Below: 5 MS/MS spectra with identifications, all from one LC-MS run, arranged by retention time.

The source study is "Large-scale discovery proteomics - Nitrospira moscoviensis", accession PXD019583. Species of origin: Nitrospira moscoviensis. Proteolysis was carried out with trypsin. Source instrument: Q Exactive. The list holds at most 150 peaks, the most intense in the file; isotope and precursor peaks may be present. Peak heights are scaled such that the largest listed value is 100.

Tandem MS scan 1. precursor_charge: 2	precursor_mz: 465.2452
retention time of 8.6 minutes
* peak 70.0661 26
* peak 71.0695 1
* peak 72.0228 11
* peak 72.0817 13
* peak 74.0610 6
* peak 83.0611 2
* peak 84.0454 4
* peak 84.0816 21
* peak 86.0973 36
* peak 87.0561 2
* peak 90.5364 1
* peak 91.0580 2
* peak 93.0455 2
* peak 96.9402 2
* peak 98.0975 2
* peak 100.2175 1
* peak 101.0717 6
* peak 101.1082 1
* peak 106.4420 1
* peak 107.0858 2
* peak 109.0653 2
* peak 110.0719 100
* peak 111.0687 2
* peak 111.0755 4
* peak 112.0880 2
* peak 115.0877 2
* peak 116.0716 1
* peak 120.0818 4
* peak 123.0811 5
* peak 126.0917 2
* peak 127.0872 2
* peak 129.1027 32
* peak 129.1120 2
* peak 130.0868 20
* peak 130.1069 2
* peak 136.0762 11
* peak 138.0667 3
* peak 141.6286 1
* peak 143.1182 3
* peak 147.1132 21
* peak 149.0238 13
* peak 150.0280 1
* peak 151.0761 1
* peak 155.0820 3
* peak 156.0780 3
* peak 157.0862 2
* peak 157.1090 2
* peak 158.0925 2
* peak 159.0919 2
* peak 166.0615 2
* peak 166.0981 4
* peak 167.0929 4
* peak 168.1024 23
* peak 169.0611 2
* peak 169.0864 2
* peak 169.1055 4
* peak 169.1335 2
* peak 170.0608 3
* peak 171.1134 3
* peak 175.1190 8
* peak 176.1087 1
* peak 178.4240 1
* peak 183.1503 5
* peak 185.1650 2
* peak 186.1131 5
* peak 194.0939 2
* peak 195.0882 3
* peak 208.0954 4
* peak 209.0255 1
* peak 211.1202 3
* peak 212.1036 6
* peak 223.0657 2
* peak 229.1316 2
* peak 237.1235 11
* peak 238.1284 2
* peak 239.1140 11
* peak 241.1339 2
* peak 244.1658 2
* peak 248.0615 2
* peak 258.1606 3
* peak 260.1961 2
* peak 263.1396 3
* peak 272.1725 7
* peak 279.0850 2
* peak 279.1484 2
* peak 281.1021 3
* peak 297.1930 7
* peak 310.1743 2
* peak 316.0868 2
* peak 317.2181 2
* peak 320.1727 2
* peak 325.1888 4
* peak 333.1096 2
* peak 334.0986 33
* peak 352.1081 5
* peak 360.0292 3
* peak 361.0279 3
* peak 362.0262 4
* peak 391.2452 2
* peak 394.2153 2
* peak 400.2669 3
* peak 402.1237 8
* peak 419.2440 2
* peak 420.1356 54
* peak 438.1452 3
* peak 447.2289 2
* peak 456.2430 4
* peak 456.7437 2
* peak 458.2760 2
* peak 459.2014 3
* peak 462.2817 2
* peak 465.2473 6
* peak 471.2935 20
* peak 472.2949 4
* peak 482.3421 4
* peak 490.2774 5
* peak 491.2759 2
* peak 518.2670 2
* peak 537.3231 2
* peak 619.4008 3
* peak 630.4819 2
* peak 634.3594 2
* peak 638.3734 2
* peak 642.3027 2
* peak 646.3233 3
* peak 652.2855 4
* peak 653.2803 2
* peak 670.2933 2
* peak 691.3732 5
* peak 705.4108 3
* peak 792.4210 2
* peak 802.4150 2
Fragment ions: y(1) 147.1132, y(2) 260.1961, y(3) 317.2181, y(5) 471.2935, y(6) 634.3594, y(7) 691.3732, y(8) 792.4210, b(2) 239.1140, b(4) 459.2014, b(7) 670.2933, y(1)-H2O 129.1027, y(1)-NH3 130.0868, b(7)-H2O 652.2855, a(2) 211.1202, a(7) 642.3027, precursor-H2O++ 456.2430, precursor++ 465.2473, internal PGG 212.1036, internal PGGL 325.1888, P immonium 70.0661, T immonium 74.0610, K-NH3 immonium 84.0816, L/I immonium 86.0973, K immonium 101.1082, H immonium 110.0719, Y immonium 136.0762, P immonium isotope 71.0695, H immonium isotope 111.0755, y(1)-H2O isotope 130.1069, precursor-H2O++ isotope 456.7437, y(5) isotope 472.2949
Interpretation: HTGYPGGLK (0.99)
Elemental formula: C42H64N12O12
Share of listed intensity explained: 47%
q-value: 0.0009
Measured neutral mass: 928.476 Da
Termini: one end was not made by the enzyme

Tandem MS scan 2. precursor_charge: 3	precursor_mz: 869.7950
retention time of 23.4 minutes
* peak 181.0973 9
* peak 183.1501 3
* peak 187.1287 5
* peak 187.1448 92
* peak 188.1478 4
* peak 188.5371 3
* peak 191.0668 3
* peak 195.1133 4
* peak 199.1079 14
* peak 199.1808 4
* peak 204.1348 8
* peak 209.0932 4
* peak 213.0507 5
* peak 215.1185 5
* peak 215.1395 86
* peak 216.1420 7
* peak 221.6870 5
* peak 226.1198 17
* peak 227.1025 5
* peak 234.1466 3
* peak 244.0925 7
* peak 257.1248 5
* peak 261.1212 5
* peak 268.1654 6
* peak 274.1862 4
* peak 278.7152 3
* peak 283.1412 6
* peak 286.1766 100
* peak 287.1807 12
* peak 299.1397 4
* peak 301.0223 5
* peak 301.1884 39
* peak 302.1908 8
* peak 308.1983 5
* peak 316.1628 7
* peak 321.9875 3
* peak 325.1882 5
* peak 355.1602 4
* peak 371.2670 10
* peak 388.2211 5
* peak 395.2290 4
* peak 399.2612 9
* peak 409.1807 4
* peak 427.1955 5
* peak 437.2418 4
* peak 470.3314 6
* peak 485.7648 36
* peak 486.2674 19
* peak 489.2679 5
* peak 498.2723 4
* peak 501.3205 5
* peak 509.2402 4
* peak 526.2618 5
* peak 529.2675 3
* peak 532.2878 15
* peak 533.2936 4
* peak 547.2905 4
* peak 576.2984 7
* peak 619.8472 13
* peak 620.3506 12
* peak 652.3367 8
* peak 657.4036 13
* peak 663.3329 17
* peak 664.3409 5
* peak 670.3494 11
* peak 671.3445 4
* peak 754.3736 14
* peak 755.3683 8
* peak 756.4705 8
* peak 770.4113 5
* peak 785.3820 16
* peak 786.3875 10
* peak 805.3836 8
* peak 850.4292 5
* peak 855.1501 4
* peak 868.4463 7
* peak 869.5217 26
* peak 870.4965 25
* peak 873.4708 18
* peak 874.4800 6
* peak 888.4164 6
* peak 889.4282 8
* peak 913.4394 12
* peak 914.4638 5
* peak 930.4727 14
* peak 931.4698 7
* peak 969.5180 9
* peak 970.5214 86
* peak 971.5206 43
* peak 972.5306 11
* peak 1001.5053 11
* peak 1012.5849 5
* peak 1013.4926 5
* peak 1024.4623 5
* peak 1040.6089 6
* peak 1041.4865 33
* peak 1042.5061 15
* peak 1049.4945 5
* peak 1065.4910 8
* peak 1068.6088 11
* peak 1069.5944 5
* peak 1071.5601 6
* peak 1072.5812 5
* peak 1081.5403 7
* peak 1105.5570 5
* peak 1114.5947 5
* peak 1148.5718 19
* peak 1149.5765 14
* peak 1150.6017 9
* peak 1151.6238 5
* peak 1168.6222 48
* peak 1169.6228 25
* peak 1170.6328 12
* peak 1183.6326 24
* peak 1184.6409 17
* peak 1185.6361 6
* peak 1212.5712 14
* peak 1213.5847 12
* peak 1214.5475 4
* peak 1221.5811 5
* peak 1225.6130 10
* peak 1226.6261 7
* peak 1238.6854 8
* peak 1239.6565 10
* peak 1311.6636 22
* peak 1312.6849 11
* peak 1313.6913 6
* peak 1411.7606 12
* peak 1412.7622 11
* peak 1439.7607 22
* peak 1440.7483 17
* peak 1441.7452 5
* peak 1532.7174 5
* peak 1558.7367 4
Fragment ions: y(2) 204.1348, y(3) 301.1884, y(4) 388.2211, y(5) 489.2679, y(6) 576.2984, y(7) 663.3329, y(9) 873.4708, y(9)++ 437.2418, y(10) 970.5214, y(10)++ 485.7648, y(12) 1168.6222, b(2) 215.1395, b(3) 286.1766, b(4) 399.2612, b(10) 1068.6088, b(11) 1183.6326, b(13) 1439.7607, b(3)-H2O 268.1654, a(2) 187.1448, a(4) 371.2670, a(10) 1040.6089, a(13) 1411.7606, internal PT-H2O 181.0973, internal PP 195.1133, internal PT 199.1079, internal QP 226.1198, internal DQ 244.0925, internal QQ 257.1248, internal PPL 308.1983, internal PPLS 395.2290, internal PDRTTV 670.3494, a(2) isotope 188.1478, b(2) isotope 216.1420, b(3) isotope 287.1807, y(3) isotope 302.1908, y(10)++ isotope 486.2674, y(7) isotope 664.3409, y(9) isotope 874.4800, y(10) isotope 971.5206, y(10) 2nd isotope 972.5306, y(12) isotope 1169.6228, y(12) 2nd isotope 1170.6328, b(11) isotope 1184.6409, b(11) 2nd isotope 1185.6361, a(13) isotope 1412.7622
Interpretation: TLALPDRTTVDQQPTPPLSSTSPGK (0.99)
Elemental formula: C112H187N31O40
Share of listed intensity explained: 56%
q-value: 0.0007
Measured neutral mass: 2606.363 Da
Termini: one end was not made by the enzyme

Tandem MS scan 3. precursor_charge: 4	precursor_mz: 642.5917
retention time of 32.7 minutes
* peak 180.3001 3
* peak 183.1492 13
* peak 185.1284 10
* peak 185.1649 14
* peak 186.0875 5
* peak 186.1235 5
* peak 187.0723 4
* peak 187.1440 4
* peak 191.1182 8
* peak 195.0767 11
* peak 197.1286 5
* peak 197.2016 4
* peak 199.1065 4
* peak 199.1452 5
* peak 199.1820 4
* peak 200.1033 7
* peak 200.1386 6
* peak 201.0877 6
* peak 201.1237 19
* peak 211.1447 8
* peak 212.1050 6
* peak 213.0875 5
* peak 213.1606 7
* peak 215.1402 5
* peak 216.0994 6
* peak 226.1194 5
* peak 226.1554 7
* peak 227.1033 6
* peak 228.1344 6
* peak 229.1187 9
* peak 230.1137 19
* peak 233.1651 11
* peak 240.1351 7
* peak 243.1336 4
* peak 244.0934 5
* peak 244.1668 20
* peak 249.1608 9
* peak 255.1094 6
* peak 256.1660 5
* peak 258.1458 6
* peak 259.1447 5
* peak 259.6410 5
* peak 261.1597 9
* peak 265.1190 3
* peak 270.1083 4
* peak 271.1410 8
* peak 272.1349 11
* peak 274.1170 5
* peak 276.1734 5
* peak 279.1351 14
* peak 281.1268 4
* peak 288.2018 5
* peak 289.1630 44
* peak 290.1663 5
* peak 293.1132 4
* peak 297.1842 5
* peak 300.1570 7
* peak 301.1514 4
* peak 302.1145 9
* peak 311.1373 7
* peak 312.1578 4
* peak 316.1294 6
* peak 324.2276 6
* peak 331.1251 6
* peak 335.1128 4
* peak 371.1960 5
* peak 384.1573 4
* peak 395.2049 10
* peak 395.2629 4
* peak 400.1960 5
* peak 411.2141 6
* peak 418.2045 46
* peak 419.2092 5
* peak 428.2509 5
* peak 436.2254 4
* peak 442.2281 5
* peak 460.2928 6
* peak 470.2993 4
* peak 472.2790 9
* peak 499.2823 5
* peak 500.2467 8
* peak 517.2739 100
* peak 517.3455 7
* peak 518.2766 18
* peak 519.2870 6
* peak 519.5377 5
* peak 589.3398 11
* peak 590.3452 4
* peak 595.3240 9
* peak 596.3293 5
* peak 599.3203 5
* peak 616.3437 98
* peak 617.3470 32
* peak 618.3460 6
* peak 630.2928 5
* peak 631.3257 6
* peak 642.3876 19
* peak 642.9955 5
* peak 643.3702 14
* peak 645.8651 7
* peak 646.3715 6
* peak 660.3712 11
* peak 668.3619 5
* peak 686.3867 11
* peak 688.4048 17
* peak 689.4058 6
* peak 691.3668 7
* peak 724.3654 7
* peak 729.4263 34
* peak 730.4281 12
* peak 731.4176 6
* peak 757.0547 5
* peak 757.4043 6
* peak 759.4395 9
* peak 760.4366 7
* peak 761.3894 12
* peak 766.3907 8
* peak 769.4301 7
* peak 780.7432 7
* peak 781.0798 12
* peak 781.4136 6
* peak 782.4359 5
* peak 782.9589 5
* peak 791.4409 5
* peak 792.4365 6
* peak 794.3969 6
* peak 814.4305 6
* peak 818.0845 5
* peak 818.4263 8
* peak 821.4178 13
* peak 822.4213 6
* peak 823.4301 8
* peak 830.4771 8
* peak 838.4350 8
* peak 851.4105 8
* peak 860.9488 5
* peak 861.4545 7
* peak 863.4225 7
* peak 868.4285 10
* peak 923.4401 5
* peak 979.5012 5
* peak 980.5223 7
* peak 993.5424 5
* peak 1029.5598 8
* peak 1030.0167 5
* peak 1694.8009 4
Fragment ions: y(2) 289.1630, y(3) 418.2045, y(4) 517.2739, y(4)++ 259.1447, y(5) 616.3437, y(6) 729.4263, y(21)+++ 818.4263, b(2) 261.1597, b(4) 460.2928, b(5) 589.3398, b(6) 688.4048, b(7) 759.4395, b(8) 830.4771, b(10) 1029.5598, y(2)-NH3 272.1349, y(3)-H2O 400.1960, y(4)-NH3 500.2467, y(5)-NH3 599.3203, y(5)-NH3++ 300.1570, b(3)-H2O++ 186.1235, a(2) 233.1651, internal LV-CO 185.1649, internal VV 199.1452, internal AQ 200.1033, internal KA 200.1386, internal AE 201.0877, internal EV-CO 201.1237, internal LV 213.1606, internal EN-CO 216.0994, internal EV 229.1187, internal EN 244.0934, internal AAQ 271.1410, internal DW-CO 274.1170, internal FK 276.1734, internal DW 302.1145, internal WE 316.1294, internal AEVA 371.1960, internal KAEV 428.2509, internal VVEN 442.2281, y(2) isotope 290.1663, y(3) isotope 419.2092, y(4) isotope 518.2766, b(5) isotope 590.3452, y(5) isotope 617.3470, y(5) 2nd isotope 618.3460, b(6) isotope 689.4058, y(6) isotope 730.4281, b(7) isotope 760.4366
Interpretation: IFKAEVAAQAKDWESYLVVENR via the M+1 peak (0.99)
Elemental formula: C117H180N30O35
Share of listed intensity explained: 51%
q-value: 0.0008
Measured neutral mass: 2566.338 Da (M+1 peak)

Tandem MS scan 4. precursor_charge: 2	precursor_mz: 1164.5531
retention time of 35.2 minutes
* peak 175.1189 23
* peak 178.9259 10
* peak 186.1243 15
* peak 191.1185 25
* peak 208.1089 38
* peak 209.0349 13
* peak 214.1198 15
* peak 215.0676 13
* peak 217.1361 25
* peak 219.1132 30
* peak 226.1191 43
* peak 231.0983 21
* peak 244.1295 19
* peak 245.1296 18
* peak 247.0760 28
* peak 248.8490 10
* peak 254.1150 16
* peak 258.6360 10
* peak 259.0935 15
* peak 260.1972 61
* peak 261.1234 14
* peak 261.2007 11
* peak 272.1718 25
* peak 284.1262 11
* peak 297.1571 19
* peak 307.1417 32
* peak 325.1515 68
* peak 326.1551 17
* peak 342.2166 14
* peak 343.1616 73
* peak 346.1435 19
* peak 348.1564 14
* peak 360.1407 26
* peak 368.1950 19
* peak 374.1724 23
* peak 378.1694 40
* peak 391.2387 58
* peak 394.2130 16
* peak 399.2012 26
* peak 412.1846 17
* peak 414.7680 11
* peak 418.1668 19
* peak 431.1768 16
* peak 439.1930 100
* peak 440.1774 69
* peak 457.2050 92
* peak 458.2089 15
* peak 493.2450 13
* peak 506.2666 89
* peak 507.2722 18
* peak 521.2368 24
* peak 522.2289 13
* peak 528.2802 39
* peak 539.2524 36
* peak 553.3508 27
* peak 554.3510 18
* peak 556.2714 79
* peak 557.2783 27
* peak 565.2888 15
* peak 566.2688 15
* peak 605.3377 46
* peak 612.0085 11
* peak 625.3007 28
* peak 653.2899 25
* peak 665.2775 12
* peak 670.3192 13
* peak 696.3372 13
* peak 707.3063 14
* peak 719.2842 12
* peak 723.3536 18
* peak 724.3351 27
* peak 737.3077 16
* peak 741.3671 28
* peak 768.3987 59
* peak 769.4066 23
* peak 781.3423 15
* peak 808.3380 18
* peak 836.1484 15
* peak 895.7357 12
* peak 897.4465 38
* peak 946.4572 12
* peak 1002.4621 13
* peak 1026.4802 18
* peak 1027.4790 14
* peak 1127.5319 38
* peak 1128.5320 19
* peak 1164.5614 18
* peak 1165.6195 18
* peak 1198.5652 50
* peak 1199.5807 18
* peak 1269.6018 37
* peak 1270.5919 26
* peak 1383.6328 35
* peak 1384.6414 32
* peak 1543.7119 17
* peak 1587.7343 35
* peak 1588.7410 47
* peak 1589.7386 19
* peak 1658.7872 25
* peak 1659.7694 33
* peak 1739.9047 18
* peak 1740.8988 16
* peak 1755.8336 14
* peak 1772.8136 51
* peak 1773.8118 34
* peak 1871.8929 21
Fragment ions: y(2) 260.1972, y(3) 391.2387, y(4) 506.2666, y(5) 605.3377, y(6) 768.3987, y(7) 897.4465, y(8) 1026.4802, y(9) 1127.5319, y(10) 1198.5652, y(11) 1269.6018, y(12) 1383.6328, y(14) 1587.7343, y(15) 1658.7872, y(16) 1772.8136, y(17) 1871.8929, b(2) 215.0676, b(3) 343.1616, b(4) 457.2050, b(5) 556.2714, b(6) 670.3192, b(7) 741.3671, b(3)-H2O 325.1515, b(4)-H2O 439.1930, b(4)-NH3 440.1774, b(5)-NH3 539.2524, b(6)-NH3 653.2899, b(7)-H2O 723.3536, b(7)-NH3 724.3351, b(8)-NH3 781.3423, b(10)-H2O++ 521.2368, a(5) 528.2802, internal NV-CO 186.1243, internal NV 214.1198, internal TE 231.0983, internal DK 244.1295, internal DM 247.0760, internal EE 259.0935, internal KNV 342.2166, internal VDM 346.1435, internal TEE 360.1407, internal YVD 378.1694, internal NVNA 399.2012, internal ATEE 431.1768, y(2) isotope 261.2007, b(3)-H2O isotope 326.1551, b(4) isotope 458.2089, y(4) isotope 507.2722, b(5) isotope 557.2783, y(6) isotope 769.4066, y(8) isotope 1027.4790, y(9) isotope 1128.5320, y(12) isotope 1384.6414, y(14) isotope 1588.7410, y(14) 2nd isotope 1589.7386, y(16) isotope 1773.8118
Interpretation: (fo)-ADKNVNAGFNAATEEYVDMIK (0.85)
Elemental formula: C100H154N26O36S
Share of listed intensity explained: 67%
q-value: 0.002
Measured neutral mass: 2327.092 Da

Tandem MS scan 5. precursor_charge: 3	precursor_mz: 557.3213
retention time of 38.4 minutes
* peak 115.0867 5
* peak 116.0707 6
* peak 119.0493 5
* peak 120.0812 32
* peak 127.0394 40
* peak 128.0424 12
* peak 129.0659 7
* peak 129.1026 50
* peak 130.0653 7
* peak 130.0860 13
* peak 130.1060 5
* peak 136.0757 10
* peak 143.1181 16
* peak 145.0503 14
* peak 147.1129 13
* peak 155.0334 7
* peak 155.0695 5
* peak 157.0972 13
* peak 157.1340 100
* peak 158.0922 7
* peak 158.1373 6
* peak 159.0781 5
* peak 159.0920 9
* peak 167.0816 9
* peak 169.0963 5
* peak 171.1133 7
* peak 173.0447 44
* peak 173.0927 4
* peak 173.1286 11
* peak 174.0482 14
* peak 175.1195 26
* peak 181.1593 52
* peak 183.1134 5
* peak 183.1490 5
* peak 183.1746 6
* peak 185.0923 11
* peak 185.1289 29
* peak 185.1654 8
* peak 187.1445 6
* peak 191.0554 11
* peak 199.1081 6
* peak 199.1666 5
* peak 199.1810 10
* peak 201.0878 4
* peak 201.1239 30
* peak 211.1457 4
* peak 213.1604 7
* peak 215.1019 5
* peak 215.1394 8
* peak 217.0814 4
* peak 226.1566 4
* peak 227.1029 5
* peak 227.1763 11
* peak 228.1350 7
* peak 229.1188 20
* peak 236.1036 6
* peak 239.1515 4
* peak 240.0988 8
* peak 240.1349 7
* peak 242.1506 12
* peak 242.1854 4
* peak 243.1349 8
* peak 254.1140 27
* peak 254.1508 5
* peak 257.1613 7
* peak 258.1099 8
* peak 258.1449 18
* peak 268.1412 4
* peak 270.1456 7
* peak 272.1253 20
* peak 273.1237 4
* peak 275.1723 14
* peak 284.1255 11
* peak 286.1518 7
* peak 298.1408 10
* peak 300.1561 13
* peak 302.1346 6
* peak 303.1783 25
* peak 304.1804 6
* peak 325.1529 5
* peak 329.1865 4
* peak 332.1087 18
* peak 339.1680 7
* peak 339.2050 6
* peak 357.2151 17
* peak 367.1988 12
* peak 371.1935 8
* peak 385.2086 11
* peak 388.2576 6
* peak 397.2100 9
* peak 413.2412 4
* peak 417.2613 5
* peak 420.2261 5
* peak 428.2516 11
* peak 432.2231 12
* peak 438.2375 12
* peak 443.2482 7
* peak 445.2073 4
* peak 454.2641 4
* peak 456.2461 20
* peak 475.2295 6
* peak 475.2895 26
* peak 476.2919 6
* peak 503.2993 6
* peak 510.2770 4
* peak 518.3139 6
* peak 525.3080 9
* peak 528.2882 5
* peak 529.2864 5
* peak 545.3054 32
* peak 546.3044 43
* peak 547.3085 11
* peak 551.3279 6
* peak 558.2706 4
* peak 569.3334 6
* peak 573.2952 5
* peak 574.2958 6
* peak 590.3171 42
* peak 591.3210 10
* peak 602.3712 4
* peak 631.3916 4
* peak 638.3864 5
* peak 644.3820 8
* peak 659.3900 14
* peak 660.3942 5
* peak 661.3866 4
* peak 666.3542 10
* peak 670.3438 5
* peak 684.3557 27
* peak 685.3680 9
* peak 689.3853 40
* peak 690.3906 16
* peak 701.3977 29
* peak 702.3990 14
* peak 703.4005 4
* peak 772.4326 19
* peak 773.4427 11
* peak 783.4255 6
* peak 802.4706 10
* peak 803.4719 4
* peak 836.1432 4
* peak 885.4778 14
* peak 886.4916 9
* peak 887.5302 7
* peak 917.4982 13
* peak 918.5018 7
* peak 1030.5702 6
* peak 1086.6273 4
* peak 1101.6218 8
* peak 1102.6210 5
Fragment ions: y(1) 147.1129, y(2) 275.1723, y(3) 388.2576, y(4) 475.2895, y(5) 590.3171, y(6) 689.3853, y(7) 802.4706, y(8) 917.4982, y(10) 1101.6218, b(2) 185.1289, b(5) 456.2461, b(6) 569.3334, y(1)-H2O 129.1026, y(1)-NH3 130.0860, y(2)-H2O 257.1613, y(2)-NH3 258.1449, y(5)-NH3 573.2952, b(5)-H2O 438.2375, a(2) 157.1340, a(5) 428.2516, internal PSS-H2O 254.1140, internal PSS 272.1253, internal VDS-H2O 284.1255, internal ALD 300.1561, internal VDS 302.1346, internal IPSS 385.2086, internal IALD 413.2412, y(1)-H2O isotope 130.1060, a(2) isotope 158.1373, y(4) isotope 476.2919, y(5) isotope 591.3210, y(6) isotope 690.3906, y(7) isotope 803.4719, y(8) isotope 918.5018, y(10) isotope 1102.6210
Interpretation: AIPSSIALDIVDSLQK (0.99)
Elemental formula: C74H128N18O25
Share of listed intensity explained: 34%
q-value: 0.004
Measured neutral mass: 1668.942 Da
Termini: one end was not made by the enzyme